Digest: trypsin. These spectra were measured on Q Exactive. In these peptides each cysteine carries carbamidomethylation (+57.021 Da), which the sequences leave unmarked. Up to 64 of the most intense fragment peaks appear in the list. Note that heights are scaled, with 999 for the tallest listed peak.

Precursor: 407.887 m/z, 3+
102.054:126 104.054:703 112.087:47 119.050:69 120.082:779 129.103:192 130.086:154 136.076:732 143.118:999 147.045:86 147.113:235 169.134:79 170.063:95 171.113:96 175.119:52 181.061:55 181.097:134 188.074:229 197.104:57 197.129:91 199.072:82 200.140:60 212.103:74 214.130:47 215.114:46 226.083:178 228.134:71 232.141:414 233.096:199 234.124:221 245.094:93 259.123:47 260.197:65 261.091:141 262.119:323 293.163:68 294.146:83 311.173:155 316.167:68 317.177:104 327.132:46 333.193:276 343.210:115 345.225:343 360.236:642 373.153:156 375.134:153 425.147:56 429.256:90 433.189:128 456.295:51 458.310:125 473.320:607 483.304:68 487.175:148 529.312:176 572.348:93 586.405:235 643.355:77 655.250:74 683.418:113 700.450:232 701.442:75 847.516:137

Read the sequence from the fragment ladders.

Precursor m/z = 407.887, charge = 3+, neutral mass = 1220.639 Da.

y ladder, read from the C-terminal end, beginning with water plus a proton (19.018):
y1 147.113: +128.095 = K
y3 360.236: +213.123 = possibly G + R, or N + V (order not shown)
y4 473.320: +113.084 = L/I
y5 586.405: +113.085 = L/I
y6 700.450: +114.045 = N
y7 847.516: +147.066 = F
MH+ exceeds the last y ion by 374.13, corresponding to an open gap

From a start of one proton (1.007), the b ions read from the N-terminal end:
b2 261.091: +260.084 = possibly E + M (order not shown)
b3 375.134: +114.043 = N

From these steps alone: {260.084}NFNLL{213.123}K. L = Leu or Ile.

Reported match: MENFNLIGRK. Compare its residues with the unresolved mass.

ME weighs 260.083, for the gap of 260.084.
GR weighs 213.123, for the gap of 213.123.
Calculated mass 1220.634 Da; observed 1220.639 Da.

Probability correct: 0.99
Interpreted peaks:
- E immonium, 102.054
- M immonium, 104.054
- R-NH3 immonium, 112.087
- F immonium, 120.082
- y1-H2O, 129.103
- y1-NH3, 130.086
- y1, 147.113
- a2, 233.096
- b2, 261.091
- y3-NH3, 343.210
- y3, 360.236
- b3, 375.134
- y4-NH3, 456.295
- y4, 473.320
- y5, 586.405
- y6-NH3, 683.418
- y6, 700.450
- y7, 847.516